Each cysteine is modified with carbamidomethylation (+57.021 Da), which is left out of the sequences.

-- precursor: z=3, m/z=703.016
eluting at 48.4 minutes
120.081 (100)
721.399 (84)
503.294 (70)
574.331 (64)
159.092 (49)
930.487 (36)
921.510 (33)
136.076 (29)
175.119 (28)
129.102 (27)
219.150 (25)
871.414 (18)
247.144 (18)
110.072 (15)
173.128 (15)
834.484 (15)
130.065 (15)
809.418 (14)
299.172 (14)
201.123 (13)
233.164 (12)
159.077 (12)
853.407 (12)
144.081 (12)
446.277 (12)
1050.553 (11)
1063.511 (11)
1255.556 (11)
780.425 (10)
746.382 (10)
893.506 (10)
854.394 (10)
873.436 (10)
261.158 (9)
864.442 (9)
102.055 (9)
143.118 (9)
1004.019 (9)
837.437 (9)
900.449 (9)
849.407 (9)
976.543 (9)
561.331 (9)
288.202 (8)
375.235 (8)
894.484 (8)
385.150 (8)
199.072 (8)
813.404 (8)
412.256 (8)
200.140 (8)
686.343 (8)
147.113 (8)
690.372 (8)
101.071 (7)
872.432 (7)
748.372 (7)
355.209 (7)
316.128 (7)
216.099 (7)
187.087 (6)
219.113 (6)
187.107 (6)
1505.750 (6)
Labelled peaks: 175.12 y1 +R | 288.20 y2 +L | 375.24 y3 +S | 446.28 y4 +A | 503.29 y5 +G | 574.33 y6 +A | 721.40 y7 +F | 834.48 y8 +L | 921.51 y9 +S | 1050.55 y10 +E | 299.17 b3 +QGL | 412.26 b4 +L | 871.41 b8 | 853.41 b8-H2O | 854.39 b8-NH3 | 1255.56 b11-H2O | 101.07 a1 | 159.08 int(AS) | 173.13 int(LS-CO) | 201.12 int(LS) | 216.10 int(SQ) | 219.11 int(FA) | 233.16 int(LF-CO) | 261.16 int(LF) | 316.13 int(EW) | 102.06 Imm-E | 120.08 Imm-F | 159.09 Imm-W
Likeliest peptide: QGLLSQDEWESLFAGASLR, 0.90
Modifications: none
Formula: C93H143N25O31
Monoisotopic mass: 2106.0382 Da
Matched intensity: 61%
Bonds covered: 13 of 18
Species: Equus caballus
Precursor neutral mass: 2106.026 Da

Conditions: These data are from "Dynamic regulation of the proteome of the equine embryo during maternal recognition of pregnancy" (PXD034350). The sample analysed here came from Equus caballus. The study examines how the proteome and transcriptome of the equine embryo change during maternal recognition of pregnancy. Embryos were collected by uterine flushing from mares on days 10 to 13 after ovulation, and proteins were compared mainly between small (≤5 mm) and large (≥7 mm) embryos. The sample: material: embryo (conceptus). The proteins had been digested by trypsin. Setup: Q Exactive HF, HCD.